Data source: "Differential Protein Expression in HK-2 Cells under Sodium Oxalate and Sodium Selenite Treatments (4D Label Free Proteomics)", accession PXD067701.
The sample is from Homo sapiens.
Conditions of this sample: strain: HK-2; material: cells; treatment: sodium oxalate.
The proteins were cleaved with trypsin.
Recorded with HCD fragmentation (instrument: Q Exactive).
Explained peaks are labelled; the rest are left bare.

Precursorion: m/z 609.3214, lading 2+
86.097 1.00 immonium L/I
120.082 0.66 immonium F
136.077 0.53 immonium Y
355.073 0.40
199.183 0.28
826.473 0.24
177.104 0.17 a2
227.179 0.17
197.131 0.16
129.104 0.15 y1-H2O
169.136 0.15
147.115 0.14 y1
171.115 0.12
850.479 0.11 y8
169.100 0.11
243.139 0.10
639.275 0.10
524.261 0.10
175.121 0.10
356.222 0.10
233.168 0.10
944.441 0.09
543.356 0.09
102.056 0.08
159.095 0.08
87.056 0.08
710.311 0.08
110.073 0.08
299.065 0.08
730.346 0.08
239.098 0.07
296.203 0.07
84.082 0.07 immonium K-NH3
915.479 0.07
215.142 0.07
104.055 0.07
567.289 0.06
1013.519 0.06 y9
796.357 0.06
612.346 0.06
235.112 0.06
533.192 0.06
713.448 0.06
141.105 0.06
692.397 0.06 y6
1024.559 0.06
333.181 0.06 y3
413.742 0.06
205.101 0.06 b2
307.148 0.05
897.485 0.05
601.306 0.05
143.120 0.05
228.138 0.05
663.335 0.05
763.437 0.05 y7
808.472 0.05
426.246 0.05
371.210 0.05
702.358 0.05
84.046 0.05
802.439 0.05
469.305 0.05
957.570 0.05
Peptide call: GFYSAFLVADK
Match confidence: 0.75